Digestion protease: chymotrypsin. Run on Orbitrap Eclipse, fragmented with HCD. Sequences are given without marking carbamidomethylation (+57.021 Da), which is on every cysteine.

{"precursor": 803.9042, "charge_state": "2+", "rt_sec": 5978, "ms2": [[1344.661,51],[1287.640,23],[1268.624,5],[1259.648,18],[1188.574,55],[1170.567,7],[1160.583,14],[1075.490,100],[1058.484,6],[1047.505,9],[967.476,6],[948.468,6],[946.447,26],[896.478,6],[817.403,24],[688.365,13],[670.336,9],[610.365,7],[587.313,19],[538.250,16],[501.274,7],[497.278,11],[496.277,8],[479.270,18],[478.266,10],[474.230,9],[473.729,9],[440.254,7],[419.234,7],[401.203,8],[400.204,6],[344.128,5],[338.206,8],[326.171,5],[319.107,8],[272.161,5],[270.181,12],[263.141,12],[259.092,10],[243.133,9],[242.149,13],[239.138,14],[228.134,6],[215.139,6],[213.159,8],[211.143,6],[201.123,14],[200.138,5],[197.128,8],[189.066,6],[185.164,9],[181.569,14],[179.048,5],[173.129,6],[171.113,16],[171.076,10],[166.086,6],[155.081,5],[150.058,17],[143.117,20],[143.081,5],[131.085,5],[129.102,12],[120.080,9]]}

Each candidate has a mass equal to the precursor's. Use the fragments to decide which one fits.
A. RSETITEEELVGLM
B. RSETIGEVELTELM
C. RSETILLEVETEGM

Chosen: A (RSETITEEELVGLM).

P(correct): 99%
Ions assigned: internal GL-CO at 143.117, y(1) at 150.058, internal GL at 171.113, internal LV-CO at 185.164, internal TI-H2O at 197.128, internal LV at 213.159, internal TI at 215.139, internal EL at 243.133, internal EE at 259.092, y(2) at 263.141, internal LVG at 270.181, b(7)-H2O²⁺ at 400.204, y(4) at 419.234, b(8)²⁺ at 473.729, b(4) at 474.230, b(9)²⁺ at 538.250, b(5) at 587.313, b(6) at 688.365, b(7) at 817.403, b(8) at 946.447, b(9) at 1075.490, a(10) at 1160.583, b(10)-H2O at 1170.567, b(10) at 1188.574, a(11) at 1259.648, b(11) at 1287.640, b(12) at 1344.661